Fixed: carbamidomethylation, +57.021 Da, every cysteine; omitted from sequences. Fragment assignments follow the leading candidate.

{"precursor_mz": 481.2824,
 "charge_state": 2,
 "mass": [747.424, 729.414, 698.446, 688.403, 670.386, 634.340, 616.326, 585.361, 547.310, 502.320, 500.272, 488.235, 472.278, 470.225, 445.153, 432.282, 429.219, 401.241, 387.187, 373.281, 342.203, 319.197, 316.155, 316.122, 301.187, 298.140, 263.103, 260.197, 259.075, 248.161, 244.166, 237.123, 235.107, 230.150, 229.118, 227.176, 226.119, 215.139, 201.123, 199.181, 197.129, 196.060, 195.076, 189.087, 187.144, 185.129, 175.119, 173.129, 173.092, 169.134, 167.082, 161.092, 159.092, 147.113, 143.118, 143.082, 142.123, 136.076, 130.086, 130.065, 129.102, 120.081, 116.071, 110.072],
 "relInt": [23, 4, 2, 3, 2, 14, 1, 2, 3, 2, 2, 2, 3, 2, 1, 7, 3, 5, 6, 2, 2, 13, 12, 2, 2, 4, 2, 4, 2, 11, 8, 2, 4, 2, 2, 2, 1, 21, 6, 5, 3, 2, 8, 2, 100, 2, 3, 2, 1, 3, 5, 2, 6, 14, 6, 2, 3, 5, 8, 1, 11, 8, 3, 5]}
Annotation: {"187.144": "a2", "747.424": "y7", "215.139": "b2", "634.340": "y6", "147.113": "y1", "319.197": "y3", "248.161": "y2", "129.102": "y1-H2O", "130.086": "y1-NH3", "432.282": "y4", "387.187": "internal SDIA", "201.123": "internal LS", "199.181": "internal LL-CO", "729.414": "y7-H2O", "197.129": "b2-H2O", "547.310": "y5", "472.278": "prec-H2O^2+", "230.150": "y2-H2O", "229.118": "internal DI", "173.129": "internal LS-CO", "301.187": "y3-H2O", "185.129": "internal IA", "227.176": "internal LL", "616.326": "y6-H2O", "173.092": "internal AT"}
Peptide matches:
  TLLSDIATK	0.99
Modifications: none; Calculated monoisotopic mass: 960.5492 Da; Precursor error: +1.1 ppm; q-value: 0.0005; Peptide ends: one end was not made by the enzyme

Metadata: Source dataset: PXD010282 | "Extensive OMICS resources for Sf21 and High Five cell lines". The study covers Spodoptera frugiperda and Trichoplusia ni. Digested with trypsin. These are deconvoluted peaks, so an ion of higher charge, the precursor included, can appear at its 1+ m/z.